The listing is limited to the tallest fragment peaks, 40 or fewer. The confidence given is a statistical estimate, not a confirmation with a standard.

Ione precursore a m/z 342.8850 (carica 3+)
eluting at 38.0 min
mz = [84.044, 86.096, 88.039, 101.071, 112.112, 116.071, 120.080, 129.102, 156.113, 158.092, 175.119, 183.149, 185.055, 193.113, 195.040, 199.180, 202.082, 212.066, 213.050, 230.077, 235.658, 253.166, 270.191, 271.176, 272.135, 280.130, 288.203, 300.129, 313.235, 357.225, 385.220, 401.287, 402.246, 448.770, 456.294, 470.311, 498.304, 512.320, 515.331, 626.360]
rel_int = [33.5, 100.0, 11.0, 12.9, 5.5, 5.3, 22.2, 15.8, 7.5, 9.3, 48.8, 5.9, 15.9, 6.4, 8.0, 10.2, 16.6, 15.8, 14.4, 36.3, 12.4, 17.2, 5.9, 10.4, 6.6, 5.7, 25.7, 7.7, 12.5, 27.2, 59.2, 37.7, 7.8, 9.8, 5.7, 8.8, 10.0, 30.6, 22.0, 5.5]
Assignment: IRDIQLIR [99%]
Theoretical neutral mass: 1025.6346 Da | Mass error: -1.4 ppm | Intensity explained: 65% | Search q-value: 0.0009 | From protein: Splicing factor, CC1 family protein (TGME49_312530, A0A125YMG0) | Protein positions: 245-252 | Observed mass: 1025.633 Da | Order taken from the database: I1-R2
Matched peaks: 84.044: immonium Q-NH3, 86.096: immonium L/I, 88.039: immonium D, 101.071: immonium Q, 158.092: y1-NH3, 175.119: y1, 193.113: b3++, 253.166: b2-NH3, 270.191: b2, 271.176: y2-NH3, 272.135: RD internal, 288.203: y2, 357.225: a3, 385.220: b3, 401.287: y3, 448.770: y7-NH3++, 470.311: a4, 498.304: b4, 512.320: y4-NH3, 626.360: b5

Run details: Derived from Toxoplasma gondii ME49. Recorded for this sample: strain: ME49; extract: in-gel tryptic digest. Protein digestion was performed with trypsin. The instrument was Orbitrap Eclipse.